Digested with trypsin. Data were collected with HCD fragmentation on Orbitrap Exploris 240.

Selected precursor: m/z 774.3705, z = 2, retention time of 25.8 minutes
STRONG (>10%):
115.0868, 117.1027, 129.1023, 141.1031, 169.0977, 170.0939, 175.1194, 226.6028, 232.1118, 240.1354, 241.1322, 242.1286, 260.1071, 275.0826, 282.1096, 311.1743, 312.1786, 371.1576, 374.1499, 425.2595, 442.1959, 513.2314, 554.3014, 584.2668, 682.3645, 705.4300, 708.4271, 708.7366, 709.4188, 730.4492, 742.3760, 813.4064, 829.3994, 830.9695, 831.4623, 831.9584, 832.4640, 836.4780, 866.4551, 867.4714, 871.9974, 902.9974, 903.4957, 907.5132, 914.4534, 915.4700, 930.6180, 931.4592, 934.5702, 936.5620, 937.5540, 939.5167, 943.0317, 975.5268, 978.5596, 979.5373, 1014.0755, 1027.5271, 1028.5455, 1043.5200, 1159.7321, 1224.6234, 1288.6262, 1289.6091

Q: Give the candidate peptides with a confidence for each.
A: VC[+57.0215]NM[+15.9949]LTMQELHR
Est. probability: 90%

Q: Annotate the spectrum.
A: y1 175.1194; a2 232.1118; b2 260.1071; y2 312.1786; b3 374.1499; y3 425.2595; y4 554.3014; y5 682.3645; y6 813.4064; y7 914.4534; y10-CH4SO 1224.6234; y10 1288.6262

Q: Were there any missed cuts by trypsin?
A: No site was missed.

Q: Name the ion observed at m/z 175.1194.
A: m/z 175.1194 represents y1, namely the last residue (R), charge 1+.